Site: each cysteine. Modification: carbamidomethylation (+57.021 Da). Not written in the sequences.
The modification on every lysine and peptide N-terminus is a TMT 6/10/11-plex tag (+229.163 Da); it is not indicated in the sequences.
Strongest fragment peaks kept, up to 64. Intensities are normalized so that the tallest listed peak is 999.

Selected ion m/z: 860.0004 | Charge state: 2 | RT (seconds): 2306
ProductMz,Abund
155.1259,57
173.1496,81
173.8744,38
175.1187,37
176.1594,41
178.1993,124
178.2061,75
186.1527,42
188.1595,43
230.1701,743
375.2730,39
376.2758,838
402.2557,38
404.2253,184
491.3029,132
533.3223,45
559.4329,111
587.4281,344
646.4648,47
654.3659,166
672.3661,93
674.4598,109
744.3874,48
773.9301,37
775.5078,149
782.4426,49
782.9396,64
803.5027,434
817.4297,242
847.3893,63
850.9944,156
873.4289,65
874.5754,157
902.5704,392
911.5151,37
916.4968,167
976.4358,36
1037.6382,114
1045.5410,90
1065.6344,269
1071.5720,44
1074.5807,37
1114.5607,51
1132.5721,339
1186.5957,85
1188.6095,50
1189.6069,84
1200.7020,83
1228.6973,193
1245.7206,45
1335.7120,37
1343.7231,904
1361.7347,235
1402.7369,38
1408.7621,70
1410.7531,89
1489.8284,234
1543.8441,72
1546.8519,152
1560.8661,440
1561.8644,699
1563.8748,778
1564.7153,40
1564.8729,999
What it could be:
  KSEVYYDK, 99%
Modified residues: only the fixed ones | Chemical formula: C71[13C]12H130N13[15N]3O22 | Bonds covered: 7 of 7 | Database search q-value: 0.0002 | Organism: Mus musculus | Observed mass: 1717.986 Da | Residues whose order the peaks leave open: none
Fragment ions: intact tag = 230.1701, y1 = 376.2758, y2 = 491.3029, b5(2+) = 533.3223, a1 = 559.4329, b1 = 587.4281, a2 = 646.4648, y3 = 654.3659, b7(2+) = 672.3661, b2 = 674.4598, a3 = 775.5078, b3 = 803.5027, y4 = 817.4297, precursor-H2O(2+) = 850.9944, a4 = 874.5754, b4 = 902.5704, y5 = 916.4968, a5 = 1037.6382, y6 = 1045.5410, b5 = 1065.6344, y7-H2O = 1114.5607, y7 = 1132.5721, a6 = 1200.7020, b6 = 1228.6973, b7 = 1343.7231

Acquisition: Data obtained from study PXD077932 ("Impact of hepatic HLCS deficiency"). Material from Mus musculus was analysed. Sample conditions: run type: fraction series; material: liver; genotype: Hlcs floxed; time: 24 h fasted; tmt mix: eGFP-injected control and iCre-injected Hlcs liver knockout; fraction: 7. Protease: trypsin. These are HCD spectra acquired on Orbitrap Fusion Lumos.